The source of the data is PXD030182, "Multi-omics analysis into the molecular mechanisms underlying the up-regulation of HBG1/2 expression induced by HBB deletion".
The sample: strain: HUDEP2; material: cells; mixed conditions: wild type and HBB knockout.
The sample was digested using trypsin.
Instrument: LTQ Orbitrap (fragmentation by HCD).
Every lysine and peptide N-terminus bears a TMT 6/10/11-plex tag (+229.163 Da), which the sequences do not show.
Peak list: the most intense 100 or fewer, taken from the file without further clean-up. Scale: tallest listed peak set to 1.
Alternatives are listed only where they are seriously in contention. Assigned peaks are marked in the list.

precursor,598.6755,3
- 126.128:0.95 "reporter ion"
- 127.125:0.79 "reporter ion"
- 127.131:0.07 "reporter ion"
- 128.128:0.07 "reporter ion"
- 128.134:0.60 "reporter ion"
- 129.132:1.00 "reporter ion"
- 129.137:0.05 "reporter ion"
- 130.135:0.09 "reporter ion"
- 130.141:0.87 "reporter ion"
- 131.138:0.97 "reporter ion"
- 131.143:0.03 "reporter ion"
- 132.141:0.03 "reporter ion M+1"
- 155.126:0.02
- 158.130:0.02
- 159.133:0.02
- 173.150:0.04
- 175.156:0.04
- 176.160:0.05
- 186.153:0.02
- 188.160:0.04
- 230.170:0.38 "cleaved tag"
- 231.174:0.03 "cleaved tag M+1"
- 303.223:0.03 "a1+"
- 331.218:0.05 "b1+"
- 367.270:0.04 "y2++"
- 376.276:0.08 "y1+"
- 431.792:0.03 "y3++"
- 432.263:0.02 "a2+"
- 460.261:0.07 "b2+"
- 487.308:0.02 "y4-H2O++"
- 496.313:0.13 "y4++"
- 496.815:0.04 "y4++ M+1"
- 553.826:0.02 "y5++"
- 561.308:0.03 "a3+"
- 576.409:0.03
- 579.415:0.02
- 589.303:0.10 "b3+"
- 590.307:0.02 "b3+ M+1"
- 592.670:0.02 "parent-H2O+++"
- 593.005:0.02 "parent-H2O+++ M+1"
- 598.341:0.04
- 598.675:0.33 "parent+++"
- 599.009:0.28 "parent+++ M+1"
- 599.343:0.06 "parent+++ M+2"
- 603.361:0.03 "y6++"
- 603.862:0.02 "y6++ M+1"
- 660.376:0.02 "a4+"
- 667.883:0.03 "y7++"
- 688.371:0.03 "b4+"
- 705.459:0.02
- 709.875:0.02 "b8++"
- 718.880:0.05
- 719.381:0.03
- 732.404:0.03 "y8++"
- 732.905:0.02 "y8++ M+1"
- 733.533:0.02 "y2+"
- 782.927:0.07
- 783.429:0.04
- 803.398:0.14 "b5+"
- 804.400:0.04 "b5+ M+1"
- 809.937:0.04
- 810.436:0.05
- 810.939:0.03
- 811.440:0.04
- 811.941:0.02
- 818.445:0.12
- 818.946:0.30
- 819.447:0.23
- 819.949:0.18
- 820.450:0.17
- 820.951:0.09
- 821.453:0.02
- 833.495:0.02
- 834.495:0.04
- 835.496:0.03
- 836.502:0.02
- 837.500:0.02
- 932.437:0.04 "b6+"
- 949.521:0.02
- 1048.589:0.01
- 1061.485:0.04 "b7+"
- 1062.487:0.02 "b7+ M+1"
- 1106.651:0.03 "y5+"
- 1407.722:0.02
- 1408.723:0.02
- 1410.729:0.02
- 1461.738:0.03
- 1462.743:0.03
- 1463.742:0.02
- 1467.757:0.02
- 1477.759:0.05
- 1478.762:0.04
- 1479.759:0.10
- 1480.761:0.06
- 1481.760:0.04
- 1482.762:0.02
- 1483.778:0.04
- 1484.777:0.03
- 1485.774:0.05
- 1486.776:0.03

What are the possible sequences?
TEEVDEEKK (0.99)

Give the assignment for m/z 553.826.
You are looking at y5++ at m/z 553.826, which corresponds to the last 5 residues (DEEKK), charge 2+.